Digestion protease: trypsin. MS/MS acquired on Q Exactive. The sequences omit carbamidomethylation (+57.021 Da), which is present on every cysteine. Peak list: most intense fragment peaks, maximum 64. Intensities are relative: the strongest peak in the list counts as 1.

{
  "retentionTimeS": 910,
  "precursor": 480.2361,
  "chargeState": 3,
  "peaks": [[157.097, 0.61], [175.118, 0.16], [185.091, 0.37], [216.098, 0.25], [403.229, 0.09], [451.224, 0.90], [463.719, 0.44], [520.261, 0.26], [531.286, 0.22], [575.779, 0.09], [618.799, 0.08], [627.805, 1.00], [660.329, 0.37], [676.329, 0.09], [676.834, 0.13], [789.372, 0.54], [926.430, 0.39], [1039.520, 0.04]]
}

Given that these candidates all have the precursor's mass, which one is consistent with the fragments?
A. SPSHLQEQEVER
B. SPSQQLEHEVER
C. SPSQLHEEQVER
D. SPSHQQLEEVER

Option C.

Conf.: 0.99
Fragment matches:
  157.097 a2
  175.118 y1
  185.091 b2
  216.098 internal-SQ
  403.229 y3
  451.224 y11^3+
  463.719 y7^2+
  520.261 y8^2+
  531.286 y4
  575.779 y9-NH3^2+
  618.799 y10-H2O^2+
  627.805 y10^2+
  660.329 y5
  676.329 y11^2+
  676.834 y11^2+ iso1
  789.372 y6
  926.430 y7
  1039.520 y8